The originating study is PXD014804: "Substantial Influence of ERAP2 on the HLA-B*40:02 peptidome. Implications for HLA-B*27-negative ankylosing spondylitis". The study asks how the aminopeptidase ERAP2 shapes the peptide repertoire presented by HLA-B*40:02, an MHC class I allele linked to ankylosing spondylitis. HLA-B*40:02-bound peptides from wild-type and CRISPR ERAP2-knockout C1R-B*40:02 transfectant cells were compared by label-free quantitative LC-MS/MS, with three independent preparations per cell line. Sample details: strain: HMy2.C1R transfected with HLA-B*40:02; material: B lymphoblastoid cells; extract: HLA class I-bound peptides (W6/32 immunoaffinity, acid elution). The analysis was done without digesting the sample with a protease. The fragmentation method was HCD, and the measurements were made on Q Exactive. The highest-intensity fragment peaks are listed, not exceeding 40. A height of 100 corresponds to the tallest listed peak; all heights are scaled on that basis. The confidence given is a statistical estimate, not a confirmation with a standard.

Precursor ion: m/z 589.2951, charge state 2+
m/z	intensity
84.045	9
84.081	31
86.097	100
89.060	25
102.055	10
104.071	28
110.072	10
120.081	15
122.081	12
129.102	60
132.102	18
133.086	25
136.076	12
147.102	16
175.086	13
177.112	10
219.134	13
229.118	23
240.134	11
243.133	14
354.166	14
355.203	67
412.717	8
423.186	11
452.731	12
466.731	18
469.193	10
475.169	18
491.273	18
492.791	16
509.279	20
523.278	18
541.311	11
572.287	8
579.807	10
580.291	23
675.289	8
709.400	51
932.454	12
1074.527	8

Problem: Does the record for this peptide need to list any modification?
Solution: Modified: yes (cyclisation to pyroglutamate on the N-terminus).

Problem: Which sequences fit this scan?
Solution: (-17.03)-QELDPAGHKSL
Posterior probability: 0.99

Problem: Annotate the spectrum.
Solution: 86.097 is immonium L/I, 355.203 is y7++, 709.400 is y7, 84.081 is immonium K-NH3, 229.118 is int LD, 580.291 is prec-H2O++, 491.273 is int PAGHK, 132.102 is y1, 243.133 is int EL, 354.166 is b3, 219.134 is y2, 541.311 is y5, 110.072 is immonium H, 102.055 is immonium E, 469.193 is b4, 84.045 is a1, 412.717 is y8++